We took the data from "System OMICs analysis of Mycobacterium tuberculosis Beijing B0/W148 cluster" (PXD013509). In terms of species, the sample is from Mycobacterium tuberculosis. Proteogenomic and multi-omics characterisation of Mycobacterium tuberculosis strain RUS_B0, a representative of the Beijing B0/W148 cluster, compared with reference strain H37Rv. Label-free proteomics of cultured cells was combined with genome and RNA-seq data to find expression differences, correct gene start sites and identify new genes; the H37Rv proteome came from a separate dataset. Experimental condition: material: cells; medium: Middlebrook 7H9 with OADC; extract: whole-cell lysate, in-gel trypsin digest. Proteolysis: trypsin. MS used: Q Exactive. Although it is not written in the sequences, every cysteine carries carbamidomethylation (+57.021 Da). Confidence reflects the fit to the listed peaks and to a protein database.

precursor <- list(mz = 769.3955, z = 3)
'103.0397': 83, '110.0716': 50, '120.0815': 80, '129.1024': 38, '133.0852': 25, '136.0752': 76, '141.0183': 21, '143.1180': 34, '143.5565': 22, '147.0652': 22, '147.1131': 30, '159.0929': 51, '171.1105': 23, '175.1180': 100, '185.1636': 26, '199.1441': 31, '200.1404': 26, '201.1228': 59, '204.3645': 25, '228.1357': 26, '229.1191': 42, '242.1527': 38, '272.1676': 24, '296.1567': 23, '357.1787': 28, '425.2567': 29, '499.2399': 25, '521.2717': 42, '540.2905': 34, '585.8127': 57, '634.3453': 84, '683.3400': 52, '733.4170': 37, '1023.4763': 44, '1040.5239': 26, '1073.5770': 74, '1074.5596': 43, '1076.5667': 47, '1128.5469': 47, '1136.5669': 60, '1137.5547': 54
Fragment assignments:
175.1180,y1+ +R
521.2717,y5+
634.3453,y6+ +L
733.4170,y7+ +V
1073.5770,y10+ +PGW
585.8127,y11++ +P
1023.4763,b10+
1136.5669,b11+ +L
110.0716,immonium H
159.0929,immonium W
ID: GDVATIEHAELPPGWVLTTSGR
Chance of being right: 90%
Modified residues: none; Precursor mass error: -2.4 ppm; Intensity explained: 34%; Bonds covered: 7 of 21; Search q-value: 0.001; Organism: Mycobacterium tuberculosis; Stretches of unproven order: G1-E10, P13-W15, T18-G21